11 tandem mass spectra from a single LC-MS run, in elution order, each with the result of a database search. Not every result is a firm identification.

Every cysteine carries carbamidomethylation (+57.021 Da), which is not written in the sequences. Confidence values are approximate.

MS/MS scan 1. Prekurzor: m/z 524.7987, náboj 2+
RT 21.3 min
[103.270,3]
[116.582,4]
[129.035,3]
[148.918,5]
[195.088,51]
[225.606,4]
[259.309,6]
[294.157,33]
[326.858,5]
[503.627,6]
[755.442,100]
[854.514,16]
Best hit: GHVPLSPSVR (confidence 60%)
Identified fragments: 755.442 [y7], 854.514 [y8], 195.088 [b2], 294.157 [b3]

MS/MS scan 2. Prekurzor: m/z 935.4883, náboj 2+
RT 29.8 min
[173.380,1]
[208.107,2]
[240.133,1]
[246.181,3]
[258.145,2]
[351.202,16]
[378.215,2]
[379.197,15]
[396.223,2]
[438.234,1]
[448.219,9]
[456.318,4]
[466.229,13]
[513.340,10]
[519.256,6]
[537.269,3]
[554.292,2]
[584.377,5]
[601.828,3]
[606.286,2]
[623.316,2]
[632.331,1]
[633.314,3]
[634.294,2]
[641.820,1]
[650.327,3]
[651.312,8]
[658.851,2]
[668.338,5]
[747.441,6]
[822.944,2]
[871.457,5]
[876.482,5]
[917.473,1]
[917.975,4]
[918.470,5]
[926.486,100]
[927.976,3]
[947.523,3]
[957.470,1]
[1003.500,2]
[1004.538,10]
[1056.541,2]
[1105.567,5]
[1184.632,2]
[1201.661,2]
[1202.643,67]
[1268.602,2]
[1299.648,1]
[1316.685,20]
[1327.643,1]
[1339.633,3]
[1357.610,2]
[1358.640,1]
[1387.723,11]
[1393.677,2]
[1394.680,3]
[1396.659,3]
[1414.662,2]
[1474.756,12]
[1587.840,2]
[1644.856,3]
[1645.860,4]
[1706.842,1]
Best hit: QPGLSANPTGAQ(deam)YAGPIVK (confidence 99%)
Taxon: Ferrimicrobium acidiphilum
Order not fixed by the main ion series: P8-T9, P16-I17, V18-K19
Identified fragments: 246.181 [y2], 456.318 [y4], 513.340 [y5], 584.377 [y6], 747.441 [y7], 876.482 [y8], 947.523 [y9], 1004.538 [y10], 1202.643 [y12], 601.828 [y12^2+], 1316.685 [y13], 658.851 [y13^2+], 1387.723 [y14], 1474.756 [y15], 1587.840 [y16], 1644.856 [y17], 871.457 [y18^2+], 396.223 [b4], 554.292 [b6], 668.338 [b7], 1414.662 [b15], 1184.632 [y12-H2O], 1299.648 [y13-NH3], 208.107 [b2-H2O], 378.215 [b4-H2O], 379.197 [b4-NH3], 466.229 [b5-NH3], 537.269 [b6-NH3], 650.327 [b7-H2O], 651.312 [b7-NH3], 1268.602 [b13-H2O], 1339.633 [b14-H2O], 1396.659 [b15-H2O], 1706.842 [b18-NH3], 926.486 [p-H2O^2+], 240.133 [internal GLS-H2O], 258.145 [internal GLS], 1645.860 [y17 isotope]

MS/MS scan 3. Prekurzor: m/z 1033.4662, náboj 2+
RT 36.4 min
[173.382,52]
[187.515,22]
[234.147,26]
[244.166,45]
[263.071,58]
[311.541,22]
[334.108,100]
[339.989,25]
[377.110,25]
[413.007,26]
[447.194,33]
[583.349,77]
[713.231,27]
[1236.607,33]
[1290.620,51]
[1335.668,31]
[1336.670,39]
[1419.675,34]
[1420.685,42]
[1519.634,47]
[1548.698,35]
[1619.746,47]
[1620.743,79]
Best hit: M(ox)DALAEQ(deam)TDADSFAPLEPK (confidence 90%)
Taxon: Ferrimicrobium acidiphilum
Order not fixed by the main ion series: M1-D2, T8-A14, P15-E17, P18-K19
Identified fragments: 244.166 [y2], 583.349 [y5], 1290.620 [y12], 1419.675 [y13], 1548.698 [y14], 1619.746 [y15], 263.071 [b2], 334.108 [b3], 447.194 [b4], 1420.685 [y13 isotope], 1620.743 [y15 isotope]

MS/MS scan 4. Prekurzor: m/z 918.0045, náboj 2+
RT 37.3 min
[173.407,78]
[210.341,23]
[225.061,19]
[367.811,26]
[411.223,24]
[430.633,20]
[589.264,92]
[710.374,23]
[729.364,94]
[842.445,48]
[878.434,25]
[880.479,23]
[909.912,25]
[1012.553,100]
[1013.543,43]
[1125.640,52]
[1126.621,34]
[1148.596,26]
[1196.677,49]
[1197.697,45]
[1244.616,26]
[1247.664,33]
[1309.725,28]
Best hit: LGQ(deam)PEIALGIIPGGGGTQR (confidence 90%)
Taxon: Ferrimicrobium acidiphilum
Order not fixed by the main ion series: L1-I6, P12-R19
Identified fragments: 729.364 [y8], 842.445 [y9], 1012.553 [y11], 1125.640 [y12], 1196.677 [y13], 710.374 [b7], 880.479 [b9], 411.223 [internal PEIA]

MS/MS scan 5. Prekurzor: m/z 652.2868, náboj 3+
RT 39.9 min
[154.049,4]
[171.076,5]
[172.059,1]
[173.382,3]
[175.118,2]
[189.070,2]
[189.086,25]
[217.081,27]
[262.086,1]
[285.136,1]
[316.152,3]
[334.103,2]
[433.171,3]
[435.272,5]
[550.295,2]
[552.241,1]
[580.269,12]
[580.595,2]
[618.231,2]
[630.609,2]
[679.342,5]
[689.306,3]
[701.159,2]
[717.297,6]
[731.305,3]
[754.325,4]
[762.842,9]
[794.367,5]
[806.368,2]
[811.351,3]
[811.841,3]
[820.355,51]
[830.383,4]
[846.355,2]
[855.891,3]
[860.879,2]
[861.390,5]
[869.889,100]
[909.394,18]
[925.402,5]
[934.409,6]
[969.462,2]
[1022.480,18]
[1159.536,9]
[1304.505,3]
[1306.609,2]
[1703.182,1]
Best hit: SEVDW(diox)FHIDDEDFLR (confidence 90%)
Taxon: Ferrimicrobium acidiphilum
Order not fixed by the main ion series: F13-L14
Identified fragments: 175.118 [y1], 435.272 [y3], 550.295 [y4], 679.342 [y5], 794.367 [y6], 909.394 [y7], 1022.480 [y8], 1159.536 [y9], 580.269 [y9^2+], 1306.609 [y10], 762.842 [y11^2+], 820.355 [y12^2+], 869.889 [y13^2+], 934.409 [y14^2+], 217.081 [b2], 316.152 [b3], 754.325 [y11-NH3^2+], 811.351 [y12-H2O^2+], 811.841 [y12-NH3^2+], 860.879 [y13-H2O^2+], 925.402 [y14-H2O^2+], 189.086 [a2], 285.136 [internal FH], 334.103 [internal DW(diox)], 433.171 [internal VDW(diox)], 618.231 [internal DW(diox)FH]

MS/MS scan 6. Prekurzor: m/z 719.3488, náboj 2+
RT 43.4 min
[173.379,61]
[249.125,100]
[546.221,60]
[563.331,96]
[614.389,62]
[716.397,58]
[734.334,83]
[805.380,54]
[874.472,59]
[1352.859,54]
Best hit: TFVVGEAPEGFDGL (confidence 60%)
Identified fragments: 734.334 [y7], 805.380 [y8], 249.125 [b2], 546.221 [internal PEGFD]

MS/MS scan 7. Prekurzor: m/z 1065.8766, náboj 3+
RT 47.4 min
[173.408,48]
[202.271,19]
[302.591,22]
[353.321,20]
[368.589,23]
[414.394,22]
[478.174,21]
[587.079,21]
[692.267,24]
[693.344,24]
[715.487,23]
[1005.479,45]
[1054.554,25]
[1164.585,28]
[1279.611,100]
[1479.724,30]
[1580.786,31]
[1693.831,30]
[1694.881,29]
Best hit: LQGASHDPQAPVTTVLTTVDDFESEVLVAR (confidence 60%)
Identified fragments: 1164.585 [y10], 1279.611 [y11], 1479.724 [y13], 1580.786 [y14], 1693.831 [y15], 1005.479 [b10], 693.344 [b14-H2O^2+]

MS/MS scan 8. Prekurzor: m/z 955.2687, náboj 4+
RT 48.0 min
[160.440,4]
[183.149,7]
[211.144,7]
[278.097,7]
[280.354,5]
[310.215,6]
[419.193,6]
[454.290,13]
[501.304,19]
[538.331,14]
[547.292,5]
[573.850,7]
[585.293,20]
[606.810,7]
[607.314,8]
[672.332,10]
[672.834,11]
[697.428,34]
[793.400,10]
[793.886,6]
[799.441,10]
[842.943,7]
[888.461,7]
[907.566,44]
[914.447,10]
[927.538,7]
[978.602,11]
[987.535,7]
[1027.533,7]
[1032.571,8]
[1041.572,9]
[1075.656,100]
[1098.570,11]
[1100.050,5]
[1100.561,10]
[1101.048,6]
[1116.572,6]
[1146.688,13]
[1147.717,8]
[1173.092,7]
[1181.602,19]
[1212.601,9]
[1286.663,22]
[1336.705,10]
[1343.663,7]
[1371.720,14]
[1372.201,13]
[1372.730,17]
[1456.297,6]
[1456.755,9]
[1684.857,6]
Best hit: LDLKDDVDLANMIEVMKPGTYPLVAPAPLPVPVTGK with an M+1 precursor (confidence 99%)
Taxon: Ferrimicrobium acidiphilum
Order not fixed by the main ion series: L1-D8, M16-T20, P22-L23, P28-L29, P30-V31, P32-K36
Identified fragments: 501.304 [y5], 697.428 [y7], 907.566 [y9], 454.290 [y9^2+], 978.602 [y10], 1075.656 [y11], 538.331 [y11^2+], 1146.688 [y12], 573.850 [y12^2+], 914.447 [b8], 1027.533 [b9], 1098.570 [b10], 1212.601 [b11], 606.810 [b11^2+], 1343.663 [b12], 672.332 [b12^2+], 1456.755 [b13], 793.400 [b14^2+], 1684.857 [b15], 842.943 [b15^2+], 1100.050 [b20^2+], 1181.602 [b21^2+], 1286.663 [b23^2+], 1371.720 [b25^2+], 1173.092 [b21-NH3^2+], 183.149 [internal PL-CO], 211.144 [internal PL], 310.215 [internal PLV], 419.193 [internal PGTY], 607.314 [b11^2+ isotope], 672.834 [b12^2+ isotope], 1100.561 [b20^2+ isotope]

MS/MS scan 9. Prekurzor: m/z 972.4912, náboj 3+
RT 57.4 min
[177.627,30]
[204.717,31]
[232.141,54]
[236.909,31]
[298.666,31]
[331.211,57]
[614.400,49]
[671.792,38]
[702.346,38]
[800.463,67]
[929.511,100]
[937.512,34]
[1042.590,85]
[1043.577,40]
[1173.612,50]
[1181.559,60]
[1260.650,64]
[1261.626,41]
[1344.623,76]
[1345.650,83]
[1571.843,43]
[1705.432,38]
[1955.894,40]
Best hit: N(deam)GGVWQPSPGSIYPTLSMLEDAGLIVGR (confidence 80%); or NGGVWQ(deam)PSPGSIYPTLSMLEDAGLIVGR (confidence 5%)
Taxon: Ferrimicrobium acidiphilum
Identified fragments, assuming the first: 232.141 [y2], 331.211 [y3], 614.400 [y6], 800.463 [y8], 929.511 [y9], 1042.590 [y10], 1260.650 [y12], 1571.843 [y15], 1181.559 [b12], 1344.623 [b13]

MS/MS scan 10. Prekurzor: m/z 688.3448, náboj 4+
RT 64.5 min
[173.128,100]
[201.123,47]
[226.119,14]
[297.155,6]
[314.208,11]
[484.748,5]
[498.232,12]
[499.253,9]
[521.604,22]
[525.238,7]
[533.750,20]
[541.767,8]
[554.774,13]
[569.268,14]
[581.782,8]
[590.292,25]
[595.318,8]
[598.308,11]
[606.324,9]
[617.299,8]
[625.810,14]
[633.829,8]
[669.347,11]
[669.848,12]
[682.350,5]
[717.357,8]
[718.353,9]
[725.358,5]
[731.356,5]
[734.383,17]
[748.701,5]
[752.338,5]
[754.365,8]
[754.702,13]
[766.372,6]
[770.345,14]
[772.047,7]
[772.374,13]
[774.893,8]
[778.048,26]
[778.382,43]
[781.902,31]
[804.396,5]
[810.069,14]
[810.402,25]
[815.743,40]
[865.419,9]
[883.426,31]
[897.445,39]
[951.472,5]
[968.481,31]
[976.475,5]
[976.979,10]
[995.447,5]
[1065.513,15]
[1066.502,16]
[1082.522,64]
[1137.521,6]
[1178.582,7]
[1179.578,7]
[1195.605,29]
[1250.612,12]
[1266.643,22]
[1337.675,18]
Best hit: not identified

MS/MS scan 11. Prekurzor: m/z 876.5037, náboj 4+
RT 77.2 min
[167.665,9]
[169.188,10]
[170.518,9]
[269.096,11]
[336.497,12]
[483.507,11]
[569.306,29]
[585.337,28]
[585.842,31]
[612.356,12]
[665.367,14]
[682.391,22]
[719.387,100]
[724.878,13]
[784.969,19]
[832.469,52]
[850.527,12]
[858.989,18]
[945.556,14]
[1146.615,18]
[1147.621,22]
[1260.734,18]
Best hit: VNQAGVIPIIFASSILYFPVLLSNIIPVNSFR with an M+1 precursor (confidence 60%)
Identified fragments: 719.387 [y6], 832.469 [y7], 945.556 [y8], 784.969 [y14^2+], 569.306 [b6], 682.391 [b7], 665.367 [b7-NH3]

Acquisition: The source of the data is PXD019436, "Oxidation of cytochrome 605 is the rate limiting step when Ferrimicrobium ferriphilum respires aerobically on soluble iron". The origin of the sample is Ferrimicrobium acidiphilum DSM 19497. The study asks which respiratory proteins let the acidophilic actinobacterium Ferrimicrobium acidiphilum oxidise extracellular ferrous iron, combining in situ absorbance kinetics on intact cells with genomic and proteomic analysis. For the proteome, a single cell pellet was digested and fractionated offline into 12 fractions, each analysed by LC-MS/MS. Conditions of this sample: strain: DSM 19497; material: cells. Digested with trypsin. Precursors were fragmented using HCD; instrument: Orbitrap Fusion.